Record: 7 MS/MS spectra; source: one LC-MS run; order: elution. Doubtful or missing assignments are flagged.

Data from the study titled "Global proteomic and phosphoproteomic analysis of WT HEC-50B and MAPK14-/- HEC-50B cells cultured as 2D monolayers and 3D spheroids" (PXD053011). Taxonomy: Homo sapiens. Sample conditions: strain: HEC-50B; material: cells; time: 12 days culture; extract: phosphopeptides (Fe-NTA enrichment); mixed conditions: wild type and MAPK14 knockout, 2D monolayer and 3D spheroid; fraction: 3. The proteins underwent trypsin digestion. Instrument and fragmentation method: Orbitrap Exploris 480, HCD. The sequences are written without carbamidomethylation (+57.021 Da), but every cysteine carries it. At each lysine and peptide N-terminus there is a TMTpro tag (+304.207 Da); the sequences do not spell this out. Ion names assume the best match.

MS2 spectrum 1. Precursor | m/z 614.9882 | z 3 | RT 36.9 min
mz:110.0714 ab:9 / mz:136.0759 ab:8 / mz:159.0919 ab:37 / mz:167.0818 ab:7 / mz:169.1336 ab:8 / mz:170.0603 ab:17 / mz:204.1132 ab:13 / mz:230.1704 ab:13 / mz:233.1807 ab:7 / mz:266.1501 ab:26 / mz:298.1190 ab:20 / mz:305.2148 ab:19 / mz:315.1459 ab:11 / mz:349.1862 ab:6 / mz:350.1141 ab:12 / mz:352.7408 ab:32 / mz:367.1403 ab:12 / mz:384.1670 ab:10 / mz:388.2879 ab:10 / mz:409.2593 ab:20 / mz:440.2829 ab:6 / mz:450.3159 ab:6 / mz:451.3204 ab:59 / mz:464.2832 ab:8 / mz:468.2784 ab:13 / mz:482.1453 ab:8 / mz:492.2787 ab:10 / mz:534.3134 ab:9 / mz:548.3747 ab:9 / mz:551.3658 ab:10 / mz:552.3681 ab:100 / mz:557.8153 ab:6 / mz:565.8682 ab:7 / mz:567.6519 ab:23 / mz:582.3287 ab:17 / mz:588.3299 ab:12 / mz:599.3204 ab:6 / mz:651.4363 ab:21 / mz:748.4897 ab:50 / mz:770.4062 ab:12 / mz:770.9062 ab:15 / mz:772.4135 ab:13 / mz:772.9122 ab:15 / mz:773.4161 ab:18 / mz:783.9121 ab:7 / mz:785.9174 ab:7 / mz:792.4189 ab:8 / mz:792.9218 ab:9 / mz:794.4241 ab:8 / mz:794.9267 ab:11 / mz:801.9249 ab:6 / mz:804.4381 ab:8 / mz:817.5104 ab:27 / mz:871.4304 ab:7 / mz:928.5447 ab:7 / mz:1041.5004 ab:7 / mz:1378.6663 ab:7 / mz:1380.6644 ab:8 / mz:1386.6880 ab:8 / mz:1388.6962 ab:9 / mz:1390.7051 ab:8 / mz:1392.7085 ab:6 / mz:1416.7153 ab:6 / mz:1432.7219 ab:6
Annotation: 136.0759 Y immonium, 305.2148 tag ion, 352.7408 y3++, 440.2829 a1, 451.3204 y1, 468.2784 b1, 582.3287 precursor-H3PO4+++, 599.3204 b2, 871.4304 b5, 1041.5004 b7-H3PO4
Proposed peptides:
1) YMSGQTS[+79.9663]PRK (confidence 85%)
2) YMSGQT[+79.9663]SPRK (confidence 10%)

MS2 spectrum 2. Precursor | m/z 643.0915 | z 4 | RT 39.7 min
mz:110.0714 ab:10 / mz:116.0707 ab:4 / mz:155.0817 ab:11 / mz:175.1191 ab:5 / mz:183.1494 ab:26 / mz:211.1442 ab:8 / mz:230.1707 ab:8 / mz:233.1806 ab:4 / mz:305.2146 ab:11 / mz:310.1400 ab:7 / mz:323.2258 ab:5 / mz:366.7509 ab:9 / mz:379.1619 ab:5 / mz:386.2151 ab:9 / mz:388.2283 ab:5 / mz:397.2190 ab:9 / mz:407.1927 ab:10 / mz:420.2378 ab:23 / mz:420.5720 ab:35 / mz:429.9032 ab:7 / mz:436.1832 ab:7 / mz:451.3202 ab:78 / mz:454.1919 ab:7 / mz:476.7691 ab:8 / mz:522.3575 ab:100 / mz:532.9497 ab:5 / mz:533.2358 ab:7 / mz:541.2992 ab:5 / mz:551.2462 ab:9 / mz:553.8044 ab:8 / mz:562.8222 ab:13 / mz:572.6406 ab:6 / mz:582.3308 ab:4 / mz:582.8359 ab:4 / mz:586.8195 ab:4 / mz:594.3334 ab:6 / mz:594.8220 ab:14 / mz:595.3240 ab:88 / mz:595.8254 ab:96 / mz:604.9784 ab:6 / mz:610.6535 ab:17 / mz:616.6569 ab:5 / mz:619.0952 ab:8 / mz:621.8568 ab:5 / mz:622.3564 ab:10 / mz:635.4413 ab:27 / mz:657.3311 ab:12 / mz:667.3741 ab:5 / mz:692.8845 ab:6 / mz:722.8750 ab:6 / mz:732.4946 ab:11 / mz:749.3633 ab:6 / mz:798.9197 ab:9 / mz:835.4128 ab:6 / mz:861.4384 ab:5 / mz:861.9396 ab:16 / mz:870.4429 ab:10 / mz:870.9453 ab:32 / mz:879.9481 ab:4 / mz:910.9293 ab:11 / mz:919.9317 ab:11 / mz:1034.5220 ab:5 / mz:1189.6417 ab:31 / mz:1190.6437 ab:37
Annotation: 110.0714 H immonium, 305.2146 tag ion, 310.1400 internal PPD, 366.7509 y4++, 407.1927 internal PPPD, 451.3202 y1, 454.1919 internal PPDSG, 476.7691 b6++, 522.3575 y2, 551.2462 internal PPPDSG, 553.8044 b8++, 595.3240 b9-H3PO4++, 595.8254 b9-H3PO4++ isotope, 635.4413 y3, 732.4946 y4, 870.4429 b15-H3PO4++, 1189.6417 b9-H3PO4, 1190.6437 b9-H3PO4 isotope
Proposed peptides:
1) HERPAGPGT[+79.9663]PPPDSGPLAK (confidence 90%)

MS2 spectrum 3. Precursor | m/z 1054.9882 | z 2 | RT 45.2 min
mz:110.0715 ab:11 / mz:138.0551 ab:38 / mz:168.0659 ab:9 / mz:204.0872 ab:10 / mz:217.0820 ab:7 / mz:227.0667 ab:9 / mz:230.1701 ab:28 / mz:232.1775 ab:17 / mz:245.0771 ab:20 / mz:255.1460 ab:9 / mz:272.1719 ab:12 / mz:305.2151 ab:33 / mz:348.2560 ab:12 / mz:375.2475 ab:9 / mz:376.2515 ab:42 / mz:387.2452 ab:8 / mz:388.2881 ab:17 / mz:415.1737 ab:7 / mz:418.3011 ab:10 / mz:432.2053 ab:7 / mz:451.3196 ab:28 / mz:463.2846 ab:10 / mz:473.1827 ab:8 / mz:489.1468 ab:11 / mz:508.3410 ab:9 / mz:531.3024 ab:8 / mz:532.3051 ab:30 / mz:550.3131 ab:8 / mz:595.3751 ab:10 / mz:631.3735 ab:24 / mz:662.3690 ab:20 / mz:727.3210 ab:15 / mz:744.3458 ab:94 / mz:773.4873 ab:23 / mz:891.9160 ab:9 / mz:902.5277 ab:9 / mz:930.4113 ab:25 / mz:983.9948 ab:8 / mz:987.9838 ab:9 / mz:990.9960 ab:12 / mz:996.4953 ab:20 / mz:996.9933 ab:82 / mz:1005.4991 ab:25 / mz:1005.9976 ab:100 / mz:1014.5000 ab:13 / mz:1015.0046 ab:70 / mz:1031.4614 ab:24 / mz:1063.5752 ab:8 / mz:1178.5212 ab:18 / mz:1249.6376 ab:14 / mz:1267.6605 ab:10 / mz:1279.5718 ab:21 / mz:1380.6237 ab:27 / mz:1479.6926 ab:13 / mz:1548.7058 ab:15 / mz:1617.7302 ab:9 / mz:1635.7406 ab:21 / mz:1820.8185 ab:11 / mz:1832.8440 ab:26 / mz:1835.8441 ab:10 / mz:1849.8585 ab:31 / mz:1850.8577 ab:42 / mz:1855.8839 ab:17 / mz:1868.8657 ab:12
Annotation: 255.1460 y2-NH3, 272.1719 y2, 305.2151 tag ion, 348.2560 a1, 376.2515 b1, 415.1737 y3-NH3, 432.2053 y3, 463.2846 b2, 473.1827 internal PNTC, 532.3051 b3-H3PO4, 631.3735 b4-H3PO4, 727.3210 y6-NH3, 744.3458 y6, 930.4113 y8, 1005.9976 precursor-H3PO4++, 1031.4614 y9, 1178.5212 y10, 1267.6605 b10-H3PO4, 1279.5718 y11, 1380.6237 y12, 1479.6926 y13, 1548.7058 y14-H3PO4, 1635.7406 y15-H3PO4
Proposed peptides:
1) ASS[+79.9663]VTTFTGEPNTCPR (confidence 98%)

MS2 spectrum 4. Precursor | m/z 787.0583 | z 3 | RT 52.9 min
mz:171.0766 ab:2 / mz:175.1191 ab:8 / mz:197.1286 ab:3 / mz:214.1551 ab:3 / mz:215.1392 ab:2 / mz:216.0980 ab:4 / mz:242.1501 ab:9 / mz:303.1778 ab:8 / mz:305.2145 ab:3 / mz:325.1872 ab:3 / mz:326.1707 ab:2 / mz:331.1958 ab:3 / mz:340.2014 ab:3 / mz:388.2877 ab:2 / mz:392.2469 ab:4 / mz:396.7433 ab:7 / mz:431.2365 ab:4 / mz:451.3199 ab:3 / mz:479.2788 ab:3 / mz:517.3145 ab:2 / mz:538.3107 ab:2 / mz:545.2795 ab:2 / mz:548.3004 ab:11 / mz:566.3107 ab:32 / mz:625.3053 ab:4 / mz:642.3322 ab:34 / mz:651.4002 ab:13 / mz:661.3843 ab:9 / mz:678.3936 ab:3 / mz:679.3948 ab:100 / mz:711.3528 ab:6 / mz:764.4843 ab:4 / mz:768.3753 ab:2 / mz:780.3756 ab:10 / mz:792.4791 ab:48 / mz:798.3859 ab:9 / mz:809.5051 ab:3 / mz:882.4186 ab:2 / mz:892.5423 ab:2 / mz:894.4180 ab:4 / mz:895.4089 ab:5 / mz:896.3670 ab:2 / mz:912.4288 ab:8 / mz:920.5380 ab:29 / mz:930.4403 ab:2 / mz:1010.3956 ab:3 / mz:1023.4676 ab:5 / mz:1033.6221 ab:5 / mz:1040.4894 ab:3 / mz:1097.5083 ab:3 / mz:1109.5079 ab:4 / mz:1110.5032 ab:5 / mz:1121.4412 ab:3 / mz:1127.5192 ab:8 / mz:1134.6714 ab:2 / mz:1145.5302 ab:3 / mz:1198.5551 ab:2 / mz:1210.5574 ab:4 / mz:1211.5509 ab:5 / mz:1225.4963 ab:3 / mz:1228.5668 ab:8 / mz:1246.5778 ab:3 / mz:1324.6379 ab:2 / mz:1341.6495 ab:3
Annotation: 175.1191 y1, 197.1286 internal LT-H2O, 214.1551 internal IQ-CO, 215.1392 internal LT, 216.0980 internal SQ, 242.1501 internal IQ, 303.1778 y2, 305.2145 tag ion, 392.2469 b1, 431.2365 y3, 479.2788 b2, 538.3107 a3, 545.2795 y4, 548.3004 b3-H2O, 566.3107 b3, 625.3053 y5-NH3, 642.3322 y5, 651.4002 a4, 661.3843 b4-H2O, 679.3948 b4, 711.3528 y6-H3PO4, 764.4843 a5, 792.4791 b5, 798.3859 y7-H3PO4, 892.5423 a6, 896.3670 y7, 912.4288 y8-H3PO4, 920.5380 b6, 1033.6221 b7, 1040.4894 y9-H3PO4, 1121.4412 y9-NH3, 1127.5192 y10-H3PO4, 1134.6714 b8, 1225.4963 y10, 1228.5668 y11-H3PO4, 1341.6495 y12-H3PO4
Proposed peptides:
1) SSSLIQLTSQNSS[+79.9663]PNQQR (confidence 95%)

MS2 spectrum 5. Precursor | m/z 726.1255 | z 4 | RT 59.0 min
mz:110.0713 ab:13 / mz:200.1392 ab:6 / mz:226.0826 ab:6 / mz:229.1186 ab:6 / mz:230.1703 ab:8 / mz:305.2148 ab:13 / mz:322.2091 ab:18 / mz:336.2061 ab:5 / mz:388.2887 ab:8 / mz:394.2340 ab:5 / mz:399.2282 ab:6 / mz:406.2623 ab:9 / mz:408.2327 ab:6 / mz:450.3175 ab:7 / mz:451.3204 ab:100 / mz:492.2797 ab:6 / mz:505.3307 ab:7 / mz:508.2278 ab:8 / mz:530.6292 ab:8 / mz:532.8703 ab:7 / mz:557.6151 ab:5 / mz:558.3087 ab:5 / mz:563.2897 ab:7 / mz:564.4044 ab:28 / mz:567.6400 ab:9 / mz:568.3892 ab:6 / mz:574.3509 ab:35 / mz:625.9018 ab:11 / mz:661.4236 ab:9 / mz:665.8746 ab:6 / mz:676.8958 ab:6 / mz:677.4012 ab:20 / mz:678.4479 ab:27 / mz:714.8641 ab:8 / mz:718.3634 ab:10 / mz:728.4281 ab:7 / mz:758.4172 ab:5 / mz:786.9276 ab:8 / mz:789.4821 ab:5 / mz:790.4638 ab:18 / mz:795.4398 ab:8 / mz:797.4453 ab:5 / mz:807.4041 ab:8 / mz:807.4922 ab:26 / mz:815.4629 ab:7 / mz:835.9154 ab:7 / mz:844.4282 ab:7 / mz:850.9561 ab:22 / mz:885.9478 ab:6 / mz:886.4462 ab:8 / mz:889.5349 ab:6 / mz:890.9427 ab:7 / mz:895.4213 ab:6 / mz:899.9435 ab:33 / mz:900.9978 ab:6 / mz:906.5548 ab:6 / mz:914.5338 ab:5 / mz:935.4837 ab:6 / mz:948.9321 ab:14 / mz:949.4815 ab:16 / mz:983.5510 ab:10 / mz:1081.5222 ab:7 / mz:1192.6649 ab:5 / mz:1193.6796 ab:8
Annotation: 110.0713 H immonium, 229.1186 internal VE, 305.2148 tag ion, 406.2623 b1, 451.3204 y1, 505.3307 b2, 564.4044 y2, 574.3509 b3-H3PO4, 661.4236 y3-NH3, 678.4479 y3, 714.8641 b11-H3PO4++, 728.4281 b5-H3PO4, 789.4821 y4-H2O, 790.4638 y4-NH3, 807.4041 b13-H3PO4++, 807.4922 y4, 815.4629 b6-H3PO4, 835.9154 b14-H3PO4++, 889.5349 y5-NH3, 895.4213 b6-H2O, 899.9435 b15-H3PO4++, 906.5548 y5, 914.5338 b7-H3PO4, 948.9321 b15++, 949.4815 b16-H3PO4++, 1081.5222 b8-H3PO4
Proposed peptides:
1) TVS[+79.9663]PGSVS[+79.9663]PIHGQGQVVENLK (confidence 99%)

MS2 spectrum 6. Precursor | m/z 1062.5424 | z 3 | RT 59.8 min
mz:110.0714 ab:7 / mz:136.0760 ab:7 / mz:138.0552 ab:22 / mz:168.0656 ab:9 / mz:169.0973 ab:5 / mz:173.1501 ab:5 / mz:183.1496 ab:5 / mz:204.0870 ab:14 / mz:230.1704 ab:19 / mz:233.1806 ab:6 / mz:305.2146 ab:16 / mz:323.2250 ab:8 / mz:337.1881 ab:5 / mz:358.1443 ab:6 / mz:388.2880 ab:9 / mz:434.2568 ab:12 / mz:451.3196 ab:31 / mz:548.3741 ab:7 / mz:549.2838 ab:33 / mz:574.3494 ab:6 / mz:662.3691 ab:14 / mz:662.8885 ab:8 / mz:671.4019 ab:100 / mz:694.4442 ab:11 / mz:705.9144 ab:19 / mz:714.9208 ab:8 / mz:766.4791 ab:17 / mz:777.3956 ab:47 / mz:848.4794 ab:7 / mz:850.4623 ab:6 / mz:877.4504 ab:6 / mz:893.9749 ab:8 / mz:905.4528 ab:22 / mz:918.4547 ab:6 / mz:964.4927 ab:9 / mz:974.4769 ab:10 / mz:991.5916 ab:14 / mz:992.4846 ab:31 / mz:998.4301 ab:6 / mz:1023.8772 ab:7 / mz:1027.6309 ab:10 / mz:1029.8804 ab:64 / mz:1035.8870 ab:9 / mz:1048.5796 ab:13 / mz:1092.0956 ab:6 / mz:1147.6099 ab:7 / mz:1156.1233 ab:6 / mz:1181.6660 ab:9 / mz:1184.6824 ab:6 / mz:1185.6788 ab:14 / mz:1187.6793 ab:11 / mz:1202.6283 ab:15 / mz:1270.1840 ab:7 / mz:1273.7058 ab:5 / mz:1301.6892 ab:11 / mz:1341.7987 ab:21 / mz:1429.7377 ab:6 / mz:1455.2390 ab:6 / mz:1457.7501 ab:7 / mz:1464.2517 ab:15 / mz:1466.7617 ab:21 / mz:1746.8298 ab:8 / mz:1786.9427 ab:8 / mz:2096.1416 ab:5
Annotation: 169.0973 internal PA, 305.2146 tag ion, 434.2568 b1, 451.3196 y1, 549.2838 b2, 574.3494 y7++, 662.3691 b3, 662.8885 y9-NH3++, 671.4019 y9++, 705.9144 y10-H3PO4++, 766.4791 y4, 777.3956 b4, 850.4623 y13-H3PO4++, 893.9749 y14-H3PO4++, 905.4528 b5, 964.4927 a6, 974.4769 b6-H2O, 991.5916 y6, 992.4846 b6, 1029.8804 precursor-H3PO4+++, 1048.5796 y17-H3PO4++, 1092.0956 y18-H3PO4++, 1156.1233 y19-H3PO4++, 1202.6283 b8, 1270.1840 y21-H3PO4++, 1301.6892 b9, 1341.7987 y9, 1457.7501 b11-H2O, 1746.8298 b14-H3PO4, 1786.9427 y14-H3PO4, 2096.1416 y17-H3PO4
Proposed peptides:
1) EDLDQSPLVSSSDS[+79.9663]PPRPQPAFK (confidence 85%)
2) EDLDQSPLVSS[+79.9663]SDSPPRPQPAFK (confidence 5%)

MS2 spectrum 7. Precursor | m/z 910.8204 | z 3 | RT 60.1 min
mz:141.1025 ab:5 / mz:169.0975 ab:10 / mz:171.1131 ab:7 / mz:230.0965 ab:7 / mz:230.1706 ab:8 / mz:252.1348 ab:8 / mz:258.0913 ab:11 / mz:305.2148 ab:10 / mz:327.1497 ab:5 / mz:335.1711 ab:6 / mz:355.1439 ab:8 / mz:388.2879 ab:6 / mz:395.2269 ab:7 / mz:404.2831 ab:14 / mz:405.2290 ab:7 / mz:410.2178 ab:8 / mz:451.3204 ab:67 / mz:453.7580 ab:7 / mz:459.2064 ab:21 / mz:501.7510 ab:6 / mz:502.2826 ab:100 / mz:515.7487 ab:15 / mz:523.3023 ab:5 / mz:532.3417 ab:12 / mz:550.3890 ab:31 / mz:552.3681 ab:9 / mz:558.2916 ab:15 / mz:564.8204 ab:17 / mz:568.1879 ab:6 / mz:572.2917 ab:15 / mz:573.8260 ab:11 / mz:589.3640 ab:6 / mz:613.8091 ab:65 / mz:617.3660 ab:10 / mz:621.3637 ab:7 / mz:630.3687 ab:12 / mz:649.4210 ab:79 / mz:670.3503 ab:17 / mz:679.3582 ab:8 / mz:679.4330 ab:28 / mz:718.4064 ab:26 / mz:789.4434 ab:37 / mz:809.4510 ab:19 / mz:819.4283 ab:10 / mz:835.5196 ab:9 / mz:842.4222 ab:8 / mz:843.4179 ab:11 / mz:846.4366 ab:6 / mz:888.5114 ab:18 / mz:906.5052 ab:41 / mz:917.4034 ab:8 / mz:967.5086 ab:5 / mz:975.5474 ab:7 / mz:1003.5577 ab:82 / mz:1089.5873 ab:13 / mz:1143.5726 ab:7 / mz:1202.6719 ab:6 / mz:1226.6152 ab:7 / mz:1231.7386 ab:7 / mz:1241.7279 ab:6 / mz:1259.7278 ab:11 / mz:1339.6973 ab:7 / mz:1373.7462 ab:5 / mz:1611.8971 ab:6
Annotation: 141.1025 internal PA-CO, 169.0975 internal PA, 230.0965 internal PC-CO, 258.0913 internal PC, 305.2148 tag ion, 355.1439 internal PPC, 405.2290 y4++, 410.2178 b5-H3PO4++, 451.3204 y1, 453.7580 y5++, 459.2064 b5++, 502.2826 y6++, 515.7487 b6++, 523.3023 b7-H3PO4++, 552.3681 y2, 572.2917 b7++, 573.8260 b8-H3PO4++, 613.8091 b8-H2O++, 617.3660 b3-H3PO4, 630.3687 b9-H3PO4++, 649.4210 y3, 670.3503 b9-H2O++, 679.3582 b9++, 809.4510 y4, 819.4283 b5-H3PO4, 906.5052 y5, 917.4034 b5, 1003.5577 y6, 1143.5726 b7, 1226.6152 b8-H2O, 1259.7278 b9-H3PO4, 1339.6973 b9-H2O, 1373.7462 y10
Proposed peptides:
1) RSS[+79.9663]SDLITLPATTPPCPTK (confidence 45%)
2) RS[+79.9663]SSDLITLPATTPPCPTK (confidence 35%)
3) RSSS[+79.9663]DLITLPATTPPCPTK (confidence 20%)